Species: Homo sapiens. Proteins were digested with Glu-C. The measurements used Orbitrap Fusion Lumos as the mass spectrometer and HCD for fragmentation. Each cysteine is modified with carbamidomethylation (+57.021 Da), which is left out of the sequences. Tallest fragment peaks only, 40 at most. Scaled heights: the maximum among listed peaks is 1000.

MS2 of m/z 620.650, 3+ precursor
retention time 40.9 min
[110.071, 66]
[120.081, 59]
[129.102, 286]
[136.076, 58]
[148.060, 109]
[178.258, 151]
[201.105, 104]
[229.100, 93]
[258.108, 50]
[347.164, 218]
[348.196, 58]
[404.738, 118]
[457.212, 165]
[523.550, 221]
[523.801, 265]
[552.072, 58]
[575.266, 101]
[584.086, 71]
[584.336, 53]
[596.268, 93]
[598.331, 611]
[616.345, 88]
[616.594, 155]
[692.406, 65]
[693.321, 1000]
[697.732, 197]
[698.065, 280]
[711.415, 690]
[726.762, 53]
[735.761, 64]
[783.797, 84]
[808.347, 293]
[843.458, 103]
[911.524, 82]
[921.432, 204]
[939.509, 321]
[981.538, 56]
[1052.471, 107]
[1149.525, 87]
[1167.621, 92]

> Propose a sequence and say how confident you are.
IRNVDIPMLDPYREE
Estimated confidence: 0.99

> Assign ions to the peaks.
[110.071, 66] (none)
[120.081, 59] (none)
[129.102, 286] (none)
[136.076, 58] (imm. Y)
[148.060, 109] (y1)
[178.258, 151] (none)
[201.105, 104] (PM-CO internal)
[229.100, 93] (PM internal)
[258.108, 50] (none)
[347.164, 218] (y5 2+)
[348.196, 58] (none)
[404.738, 118] (b7 2+)
[457.212, 165] (DIPM internal)
[523.550, 221] (none)
[523.801, 265] (none)
[552.072, 58] (none)
[575.266, 101] (y9 2+)
[584.086, 71] (none)
[584.336, 53] (none)
[596.268, 93] (y4)
[598.331, 611] (b5)
[616.345, 88] (none)
[616.594, 155] (none)
[692.406, 65] (none)
[693.321, 1000] (y5)
[697.732, 197] (none)
[698.065, 280] (none)
[711.415, 690] (b6)
[726.762, 53] (none)
[735.761, 64] (none)
[783.797, 84] (none)
[808.347, 293] (y6)
[843.458, 103] (none)
[911.524, 82] (none)
[921.432, 204] (y7)
[939.509, 321] (b8)
[981.538, 56] (none)
[1052.471, 107] (y8)
[1149.525, 87] (y9)
[1167.621, 92] (b10)

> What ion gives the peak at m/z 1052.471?
It is y8 at m/z 1052.471: the last 8 residues (MLDPYREE), charge 1+.

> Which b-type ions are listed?
b5, b6, b7, b8 and b10.

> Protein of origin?
A-kinase anchor protein 17A (AKAP17A, Q02040), residues 184 to 198.

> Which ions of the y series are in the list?
y1, y4, y5, y6, y7, y8 and y9.